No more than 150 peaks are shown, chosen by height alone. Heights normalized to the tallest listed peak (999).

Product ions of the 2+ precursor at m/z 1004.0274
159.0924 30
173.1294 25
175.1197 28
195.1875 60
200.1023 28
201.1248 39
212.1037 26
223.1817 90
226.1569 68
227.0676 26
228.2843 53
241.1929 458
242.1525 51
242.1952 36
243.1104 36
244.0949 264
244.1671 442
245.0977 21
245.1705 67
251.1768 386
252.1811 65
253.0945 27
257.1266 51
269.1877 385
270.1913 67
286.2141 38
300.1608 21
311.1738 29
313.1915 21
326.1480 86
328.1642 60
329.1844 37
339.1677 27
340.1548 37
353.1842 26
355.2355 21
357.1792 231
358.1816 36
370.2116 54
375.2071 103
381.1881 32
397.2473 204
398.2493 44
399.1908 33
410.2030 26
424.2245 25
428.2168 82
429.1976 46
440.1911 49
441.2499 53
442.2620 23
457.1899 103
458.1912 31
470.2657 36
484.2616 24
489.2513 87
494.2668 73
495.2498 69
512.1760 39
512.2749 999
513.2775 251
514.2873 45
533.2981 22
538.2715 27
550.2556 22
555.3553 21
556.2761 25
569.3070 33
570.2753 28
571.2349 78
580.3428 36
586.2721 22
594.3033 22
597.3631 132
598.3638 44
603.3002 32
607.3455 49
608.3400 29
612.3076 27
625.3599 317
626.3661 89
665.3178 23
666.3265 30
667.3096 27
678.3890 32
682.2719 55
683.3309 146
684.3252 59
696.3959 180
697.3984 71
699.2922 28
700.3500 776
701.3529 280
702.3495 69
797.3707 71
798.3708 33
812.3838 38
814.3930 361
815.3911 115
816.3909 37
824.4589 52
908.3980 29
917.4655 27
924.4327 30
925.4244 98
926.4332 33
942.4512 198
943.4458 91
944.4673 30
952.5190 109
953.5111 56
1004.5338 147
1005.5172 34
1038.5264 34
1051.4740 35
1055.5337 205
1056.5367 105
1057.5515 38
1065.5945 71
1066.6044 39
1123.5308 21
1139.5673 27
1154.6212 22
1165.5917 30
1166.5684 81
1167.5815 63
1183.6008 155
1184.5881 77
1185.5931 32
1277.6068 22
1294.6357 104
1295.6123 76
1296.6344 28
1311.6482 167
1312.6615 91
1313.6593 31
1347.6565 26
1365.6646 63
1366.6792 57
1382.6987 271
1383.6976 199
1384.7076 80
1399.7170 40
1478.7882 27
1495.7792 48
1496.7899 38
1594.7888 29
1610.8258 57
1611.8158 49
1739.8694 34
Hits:
  [+42.0106]-ILQDIAQQLQNPNNMPK (confidence 80%)
Observed mass: 2006.040 Da
What each peak is: y2 (244.1671), y3 (375.2071), y4 (489.2513), y5 (603.3002), y6 (700.3500), y7 (814.3930), y8 (942.4512), y9 (1055.5337), y10 (1183.6008), y11 (1311.6482), y12 (1382.6987), y13 (1495.7792), y14 (1610.8258), b2 (269.1877), b3 (397.2473), b4 (512.2749), b5 (625.3599), b6 (696.3959), b7 (824.4589), b8 (952.5190), b9 (1065.5945), y2-H2O (226.1569), y5-NH3 (586.2721), y6-NH3 (683.3309), y7-NH3 (797.3707), y8-NH3 (925.4244), y10-NH3 (1166.5684), y11-NH3 (1294.6357), y12-NH3 (1365.6646), y16-H2O++ (917.4655), b2-H2O (251.1768), b4-H2O (494.2668), b4-NH3 (495.2498), b5-H2O (607.3455), b5-NH3 (608.3400), b6-H2O (678.3890), a2 (241.1929), a5 (597.3631), int(AQ) (200.1023), int(NP) (212.1037), int(LQ) (242.1525), int(QN) (243.1104), int(QD) (244.0949), int(QQ) (257.1266), int(IAQ) (313.1915), int(NPN) (326.1480), int(AQQ) (328.1642), int(LQD) (357.1792), int(QQL) (370.2116), int(QDIA) (428.2168), int(NPNN) (440.1911), int(IAQQ) (441.2499), int(PNNM) (457.1899), int(LQDI) (470.2657), a2 iso1 (242.1952), int(QD) iso1 (245.0977), y2 iso1 (245.1705), b2-H2O iso1 (252.1811), b2 iso1 (270.1913), int(LQD) iso1 (358.1816), b3 iso1 (398.2493), int(PNNM) iso1 (458.1912), b4 iso1 (513.2775), a5 iso1 (598.3638), b5 iso1 (626.3661), b6 iso1 (697.3984), y6 iso1 (701.3529), y7-NH3 iso1 (798.3708), y7 iso1 (815.3911), y7 iso2 (816.3909), y8-NH3 iso1 (926.4332), y9 iso1 (1056.5367), b9 iso1 (1066.6044), y10-NH3 iso1 (1167.5815), y11 iso1 (1312.6615), y11 iso2 (1313.6593), y12-NH3 iso1 (1366.6792), y12 iso1 (1383.6976), y12 iso2 (1384.7076), y13 iso1 (1496.7899), y14 iso1 (1611.8158)

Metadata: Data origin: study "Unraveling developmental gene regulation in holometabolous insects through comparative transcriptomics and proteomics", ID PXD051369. Species sampled: Bombyx mori. Sample conditions: material: whole animal; time: egg, freshly laid (white); stage: egg. Proteolytic enzyme: trypsin. Acquisition details: instrument Orbitrap Exploris 480, fragmentation HCD.